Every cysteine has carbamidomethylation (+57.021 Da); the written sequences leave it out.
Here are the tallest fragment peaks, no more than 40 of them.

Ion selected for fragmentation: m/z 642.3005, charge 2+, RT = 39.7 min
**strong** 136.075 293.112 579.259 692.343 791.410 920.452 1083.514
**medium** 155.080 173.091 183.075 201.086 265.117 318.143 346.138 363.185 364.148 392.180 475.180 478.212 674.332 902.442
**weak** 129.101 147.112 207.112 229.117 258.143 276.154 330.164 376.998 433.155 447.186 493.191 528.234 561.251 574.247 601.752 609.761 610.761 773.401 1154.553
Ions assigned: 147.112 (y1 +K) | 276.154 (y2 +Q[Deamidated]) | 363.185 (y3 +S) | 478.212 (y4 +D) | 579.259 (y5 +T) | 692.343 (y6 +L) | 791.410 (y7 +V) | 920.452 (y8 +E) | 1083.514 (y9 +Y) | 1154.553 (y10 +A) | 201.086 (b2 +EA) | 364.148 (b3 +Y) | 493.191 (b4 +E) | 129.101 (y1-H2O) | 258.143 (y2-H2O) | 561.251 (y5-H2O) | 674.332 (y6-H2O) | 773.401 (y7-H2O) | 902.442 (y8-H2O) | 183.075 (b2-H2O) | 346.138 (b3-H2O) | 475.180 (b4-H2O) | 574.247 (b5-H2O) | 173.091 (a2) | 229.117 (int EV) | 265.117 (int YE-CO) | 293.112 (int YE) | 330.164 (int LTD) | 392.180 (int YEV) | 433.155 (int TDSQ[Deamidated]) | 136.075 (Imm-Y)
Possible peptides:
1. EAYEVLTDSQ[Deamidated]K (prob. 0.99)
Bond coverage: 10 of 10
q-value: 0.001

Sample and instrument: Proteins were proteolysed with trypsin. The mass spectrometer used was Orbitrap Fusion Lumos, with HCD as the fragmentation method.